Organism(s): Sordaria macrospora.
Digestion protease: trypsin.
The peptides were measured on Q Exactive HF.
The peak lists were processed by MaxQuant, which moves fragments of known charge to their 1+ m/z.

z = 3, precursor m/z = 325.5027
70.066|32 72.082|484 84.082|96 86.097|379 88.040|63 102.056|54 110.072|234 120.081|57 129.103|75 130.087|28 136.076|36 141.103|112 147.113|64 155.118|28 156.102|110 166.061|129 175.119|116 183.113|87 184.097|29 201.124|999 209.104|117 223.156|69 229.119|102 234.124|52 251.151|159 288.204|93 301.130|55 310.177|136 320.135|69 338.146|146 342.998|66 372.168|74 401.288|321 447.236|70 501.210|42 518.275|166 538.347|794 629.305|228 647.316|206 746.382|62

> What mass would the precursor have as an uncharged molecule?
Evaluating 3 × (m/z − 1.00728) gives 973.486 Da.

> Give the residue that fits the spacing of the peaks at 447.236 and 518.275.
Subtraction gives 71.039, which matches the residue mass of alanine (A) (71.037).

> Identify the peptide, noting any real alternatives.
DIVEAHYK
Posterior probability: 99%

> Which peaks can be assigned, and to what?
72.082 imm. V
84.082 imm. K-NH3
86.097 imm. L/I
88.040 a1+
102.056 imm. E
110.072 imm. H
129.103 y1-H2O+
130.087 y1-NH3+
136.076 imm. Y
147.113 y1+
201.124 a2+
209.104 int. AH
229.119 b2+
301.130 int. HY
310.177 y2+
320.135 int. EAH-H2O
338.146 int. EAH
372.168 int. AHY
447.236 y3+
501.210 int. EAHY
518.275 y4+
629.305 y5-H2O+
647.316 y5+
746.382 y6+

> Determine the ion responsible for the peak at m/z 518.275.
The identity of the m/z 518.275 peak is y4+: the last 4 residues (AHYK), charge 1+.

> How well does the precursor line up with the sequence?
m/z (calc) = 325.5029; error = -0.6 ppm.

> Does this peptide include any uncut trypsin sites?
No site was missed.

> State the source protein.
Glutamine synthetase (SMACR_06609, A0A8S8ZPY6), residues 175 to 182.